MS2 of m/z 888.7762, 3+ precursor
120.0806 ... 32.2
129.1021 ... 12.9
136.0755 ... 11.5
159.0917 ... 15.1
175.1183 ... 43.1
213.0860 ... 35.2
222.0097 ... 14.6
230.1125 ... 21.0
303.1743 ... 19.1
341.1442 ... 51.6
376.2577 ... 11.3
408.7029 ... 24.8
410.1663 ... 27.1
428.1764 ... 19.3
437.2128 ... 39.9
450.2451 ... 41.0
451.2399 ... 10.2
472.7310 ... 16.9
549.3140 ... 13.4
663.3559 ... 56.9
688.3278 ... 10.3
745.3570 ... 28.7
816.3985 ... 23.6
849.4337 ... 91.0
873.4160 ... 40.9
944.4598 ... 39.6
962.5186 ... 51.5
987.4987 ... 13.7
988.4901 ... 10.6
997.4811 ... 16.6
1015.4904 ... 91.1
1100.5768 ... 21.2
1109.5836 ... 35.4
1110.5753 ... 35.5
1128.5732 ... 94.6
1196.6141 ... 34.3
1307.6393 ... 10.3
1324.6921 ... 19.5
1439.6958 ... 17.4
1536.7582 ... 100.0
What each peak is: 120.0806 is imm. F; 159.0917 is imm. W; 175.1183 is y1+; 213.0860 is internal PD; 303.1743 is y2+; 341.1442 is internal PDQ; 428.1764 is internal PDQS; 450.2451 is y3+; 549.3140 is y4+; 663.3559 is y5+; 688.3278 is internal PDQSFL; 745.3570 is b10+; 816.3985 is b11+; 849.4337 is y6+; 873.4160 is b12+; 944.4598 is b13+; 962.5186 is y7+; 987.4987 is y18-NH3++; 997.4811 is b14-H2O+; 1015.4904 is b14+; 1100.5768 is a15+; 1109.5836 is y8+; 1110.5753 is b15-H2O+; 1128.5732 is b15+; 1196.6141 is y9+; 1307.6393 is y10-NH3+; 1324.6921 is y10+; 1439.6958 is y11+; 1536.7582 is y12+
Peptide candidates:
1) PGPGGGPGPAAGAALPDQSFLWNVFQR	99%
Modified residues: none
Molecular formula: C122H178N34O34
Precursor mass error: -6.6 ppm
Backbone bonds with an ion: 17 of 26
Protein match: Programmed cell death protein 6 (Pdcd6, P12815)
Position in protein: 8-34
Organism: Mus musculus

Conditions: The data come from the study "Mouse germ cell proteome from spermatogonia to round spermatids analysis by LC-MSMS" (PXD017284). Taxon: Mus musculus. The sample: material: male germ cells; fraction: fraction 5. The digestion used trypsin. Measured on Q Exactive HF (HCD).